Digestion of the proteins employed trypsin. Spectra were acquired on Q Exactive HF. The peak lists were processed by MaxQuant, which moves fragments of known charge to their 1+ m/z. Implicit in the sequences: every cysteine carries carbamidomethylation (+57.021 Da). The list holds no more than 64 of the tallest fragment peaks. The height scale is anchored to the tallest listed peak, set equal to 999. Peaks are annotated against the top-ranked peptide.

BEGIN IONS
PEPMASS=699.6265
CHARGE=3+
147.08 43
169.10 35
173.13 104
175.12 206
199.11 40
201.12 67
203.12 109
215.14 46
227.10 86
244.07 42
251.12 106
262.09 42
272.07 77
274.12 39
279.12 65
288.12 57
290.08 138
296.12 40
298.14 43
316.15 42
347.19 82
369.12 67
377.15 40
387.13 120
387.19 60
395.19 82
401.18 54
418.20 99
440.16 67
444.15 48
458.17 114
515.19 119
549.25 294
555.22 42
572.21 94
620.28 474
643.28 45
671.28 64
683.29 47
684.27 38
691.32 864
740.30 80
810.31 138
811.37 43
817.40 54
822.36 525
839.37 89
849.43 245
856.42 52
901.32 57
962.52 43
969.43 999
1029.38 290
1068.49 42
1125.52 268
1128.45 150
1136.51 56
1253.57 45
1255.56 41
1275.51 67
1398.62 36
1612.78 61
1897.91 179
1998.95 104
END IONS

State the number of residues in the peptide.
A total of 19 residues.

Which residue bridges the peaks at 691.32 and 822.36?
The spacing comes out at 131.04. That corresponds to methionine (M), residue mass 131.04.

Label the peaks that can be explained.
175.12 [y1 +R], 418.20 [y3 +QD], 549.25 [y4 +M], 620.28 [y5 +A], 691.32 [y6 +A], 822.36 [y7 +M], 969.43 [y8 +F], 1068.49 [y9 +V], 1125.52 [y10 +G], 1253.57 [y12 +GA], 290.08 [b2 +EC], 387.13 [b3 +P], 458.17 [b4 +A], 555.22 [b5 +P], 684.27 [b6 +E], 901.32 [b8 +CG], 1029.38 [b10 +AG], 1128.45 [b11 +V], 1275.51 [b12 +F], 401.18 [y3-NH3], 272.07 [b2-H2O], 369.12 [b3-H2O], 440.16 [b4-H2O], 262.09 [a2], 169.10 [internal PA], 199.11 [internal PE-CO], 227.10 [internal PE], 251.12 [internal FM-CO], 274.12 [internal MAA], 279.12 [internal FM], 298.14 [internal APE], 395.19 [internal PAPE], 444.15 [internal PECG], 515.19 [internal PECGA], 572.21 [internal PECGAG]

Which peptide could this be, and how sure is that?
{"ECPAPECGAGVFMAAMQDR": 0.99}